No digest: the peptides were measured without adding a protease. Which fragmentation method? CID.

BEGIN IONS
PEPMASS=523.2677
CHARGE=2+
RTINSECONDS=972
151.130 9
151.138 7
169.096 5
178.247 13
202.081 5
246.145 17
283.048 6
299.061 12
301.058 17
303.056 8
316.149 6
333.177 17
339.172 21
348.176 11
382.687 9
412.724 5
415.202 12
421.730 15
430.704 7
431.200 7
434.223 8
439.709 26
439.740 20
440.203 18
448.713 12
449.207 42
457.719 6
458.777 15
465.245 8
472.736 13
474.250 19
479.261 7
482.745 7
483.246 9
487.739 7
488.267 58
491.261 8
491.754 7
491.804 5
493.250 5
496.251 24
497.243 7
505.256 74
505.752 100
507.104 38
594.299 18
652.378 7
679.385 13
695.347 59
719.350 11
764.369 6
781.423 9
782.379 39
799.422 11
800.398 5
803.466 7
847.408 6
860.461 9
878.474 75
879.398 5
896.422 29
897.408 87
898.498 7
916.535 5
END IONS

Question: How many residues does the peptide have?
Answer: The peptide has 9 residues.

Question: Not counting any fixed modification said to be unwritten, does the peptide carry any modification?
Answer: Negative.

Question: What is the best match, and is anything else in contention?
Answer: EPRQTTSNL
How sure: 0.99

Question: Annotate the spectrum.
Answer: y2 (246.15), y3-NH3 (316.15), y3 (333.18), b6-H2O++ (348.18), y4 (434.22), b8-H2O++ (448.71), b8-NH3++ (449.21), b8++ (457.72), b4-H2O (493.25), b5-H2O (594.30), b6-H2O (695.35), b7-H2O (782.38), b7 (800.40), b8-H2O (896.42), b8-NH3 (897.41)